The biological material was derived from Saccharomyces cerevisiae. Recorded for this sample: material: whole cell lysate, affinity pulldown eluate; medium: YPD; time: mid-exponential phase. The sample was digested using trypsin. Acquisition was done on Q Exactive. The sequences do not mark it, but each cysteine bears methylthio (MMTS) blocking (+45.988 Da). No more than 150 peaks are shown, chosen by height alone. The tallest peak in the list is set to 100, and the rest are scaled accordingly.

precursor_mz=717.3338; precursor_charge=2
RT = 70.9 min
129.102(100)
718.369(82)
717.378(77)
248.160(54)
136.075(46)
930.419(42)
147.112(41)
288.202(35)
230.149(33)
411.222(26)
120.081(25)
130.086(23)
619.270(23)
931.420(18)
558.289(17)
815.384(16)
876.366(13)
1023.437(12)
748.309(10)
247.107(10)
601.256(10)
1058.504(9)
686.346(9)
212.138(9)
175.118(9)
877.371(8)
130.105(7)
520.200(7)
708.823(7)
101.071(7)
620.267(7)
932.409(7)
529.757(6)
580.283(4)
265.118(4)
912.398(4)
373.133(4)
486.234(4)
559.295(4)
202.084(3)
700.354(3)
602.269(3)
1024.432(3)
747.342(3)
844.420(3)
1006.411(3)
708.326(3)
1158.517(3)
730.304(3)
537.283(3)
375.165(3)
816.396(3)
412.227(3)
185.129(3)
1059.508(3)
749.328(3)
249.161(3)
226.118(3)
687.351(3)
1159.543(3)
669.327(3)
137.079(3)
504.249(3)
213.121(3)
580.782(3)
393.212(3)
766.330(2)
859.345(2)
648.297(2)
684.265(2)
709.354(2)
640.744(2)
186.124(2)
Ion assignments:
* 147.112 = y1 +K
* 248.160 = y2 +T
* 411.222 = y3 +Y
* 558.289 = y4 +F
* 686.346 = y5 +Q
* 815.384 = y6 +E
* 930.419 = y7 +D
* 1058.504 = y8 +K
* 529.757 = y8^2
* 1159.543 = y9 +T
* 580.283 = y9^2
* 504.249 = b4
* 619.270 = b5 +D
* 748.309 = b6 +E
* 876.366 = b7 +Q
* 1023.437 = b8 +F
* 129.102 = y1-H2O
* 130.086 = y1-NH3
* 230.149 = y2-H2O
* 393.212 = y3-H2O
* 669.327 = y5-NH3
* 912.398 = y7-H2O
* 486.234 = b4-H2O
* 601.256 = b5-H2O
* 730.304 = b6-H2O
* 859.345 = b7-NH3
* 1006.411 = b8-NH3
* 247.107 = a2
* 708.326 = p-H2O^2
* 708.823 = p-NH3^2
* 265.118 = int(YT)
* 373.133 = int(DEQ)
* 520.200 = int(DEQF)
* 101.071 = Q immonium
* 120.081 = F immonium
* 136.075 = Y immonium
* 130.105 = y1-H2O 13C
* 137.079 = Y immonium 13C
* 249.161 = y2 13C
* 412.227 = y3 13C
* 559.295 = y4 13C
* 580.782 = y9^2 13C
* 687.351 = y5 13C
* 877.371 = b7 13C
* 931.420 = y7 13C
* 1024.432 = b8 13C
* 1059.508 = y8 13C
Proposed peptides:
  (-17.03)-QYTKDEQFYTK (confidence 99%)
Error: +1.4 ppm; Share of listed intensity explained: 70%; Species: Saccharomyces cerevisiae; Observed mass: 1432.653 Da; Residues the ladder does not order: Q1-Y2